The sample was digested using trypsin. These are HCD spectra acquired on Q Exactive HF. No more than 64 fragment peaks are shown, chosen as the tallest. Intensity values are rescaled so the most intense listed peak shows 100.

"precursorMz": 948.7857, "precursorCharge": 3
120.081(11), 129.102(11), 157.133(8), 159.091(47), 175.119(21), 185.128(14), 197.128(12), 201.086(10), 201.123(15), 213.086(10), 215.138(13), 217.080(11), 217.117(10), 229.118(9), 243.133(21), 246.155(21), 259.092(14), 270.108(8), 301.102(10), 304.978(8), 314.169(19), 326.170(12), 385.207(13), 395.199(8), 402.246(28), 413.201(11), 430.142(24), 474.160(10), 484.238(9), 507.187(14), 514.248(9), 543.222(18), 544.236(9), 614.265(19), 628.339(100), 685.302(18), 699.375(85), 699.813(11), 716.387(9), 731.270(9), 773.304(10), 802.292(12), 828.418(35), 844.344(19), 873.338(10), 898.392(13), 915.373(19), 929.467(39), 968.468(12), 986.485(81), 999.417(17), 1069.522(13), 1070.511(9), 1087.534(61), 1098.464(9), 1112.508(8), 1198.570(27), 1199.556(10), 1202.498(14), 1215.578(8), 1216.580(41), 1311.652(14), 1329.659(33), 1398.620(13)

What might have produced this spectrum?
1. IDWGDDAAAASEITVLETGTEAPEGVAR: very high, 99%

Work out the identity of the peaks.
159.091: imm W
175.119: y1
197.128: IT-H2O internal
201.086: EA internal
201.123: a2
215.138: IT internal
217.080: SE internal
229.118: b2
243.133: EI internal
246.155: y2
402.246: y4
474.160: DWGD internal
628.339: y6
699.375: y7
773.304: b7
828.418: y8
844.344: b8
915.373: b9
929.467: y9
968.468: y10-H2O
986.485: y10
1069.522: y11-H2O
1070.511: y11-NH3
1087.534: y11
1198.570: y12-H2O
1199.556: y12-NH3
1202.498: b12
1215.578: y25^2
1216.580: y12
1311.652: y13-H2O
1329.659: y13
1398.620: b14-H2O